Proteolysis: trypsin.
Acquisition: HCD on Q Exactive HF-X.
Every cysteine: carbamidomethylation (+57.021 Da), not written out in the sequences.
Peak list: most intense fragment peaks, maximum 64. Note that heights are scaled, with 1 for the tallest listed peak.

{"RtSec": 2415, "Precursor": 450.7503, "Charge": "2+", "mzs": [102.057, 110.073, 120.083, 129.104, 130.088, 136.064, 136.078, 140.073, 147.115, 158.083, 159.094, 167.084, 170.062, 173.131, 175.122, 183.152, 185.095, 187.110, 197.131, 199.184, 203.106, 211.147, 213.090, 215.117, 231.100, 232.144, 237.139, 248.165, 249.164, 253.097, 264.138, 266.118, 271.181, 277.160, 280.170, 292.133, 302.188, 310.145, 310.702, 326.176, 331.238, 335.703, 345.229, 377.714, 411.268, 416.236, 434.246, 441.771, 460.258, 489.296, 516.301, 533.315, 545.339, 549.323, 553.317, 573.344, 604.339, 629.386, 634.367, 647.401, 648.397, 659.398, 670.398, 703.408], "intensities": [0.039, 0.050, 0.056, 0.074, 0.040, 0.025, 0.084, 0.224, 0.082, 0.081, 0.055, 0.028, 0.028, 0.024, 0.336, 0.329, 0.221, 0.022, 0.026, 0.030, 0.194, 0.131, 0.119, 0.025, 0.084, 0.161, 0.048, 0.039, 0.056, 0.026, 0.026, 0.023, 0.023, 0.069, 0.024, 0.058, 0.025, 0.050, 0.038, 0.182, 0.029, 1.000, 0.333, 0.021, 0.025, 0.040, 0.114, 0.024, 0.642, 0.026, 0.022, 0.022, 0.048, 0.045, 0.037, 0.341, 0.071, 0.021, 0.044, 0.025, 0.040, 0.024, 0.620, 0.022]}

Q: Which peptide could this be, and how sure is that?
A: ETPLDIGR
Est. probability: 0.99

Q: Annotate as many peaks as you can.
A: [(175.122, "y1"), (232.144, "y2"), (345.229, "y3"), (460.258, "y4"), (573.344, "y5"), (670.398, "y6"), (335.703, "y6^2+"), (231.100, "b2"), (215.117, "y2-NH3"), (377.714, "y7-NH3^2+"), (213.090, "b2-H2O"), (310.145, "b3-H2O"), (102.057, "a1"), (203.106, "a2"), (183.152, "int(PL-CO)"), (211.147, "int(PL)"), (326.176, "int(PLD)")]
Probable co-eluting peptide: LIHGQVATVWTK (3+), giving y1 147.115, y2 248.165, y3 434.246, y4 533.315, b5 549.323, y5 634.367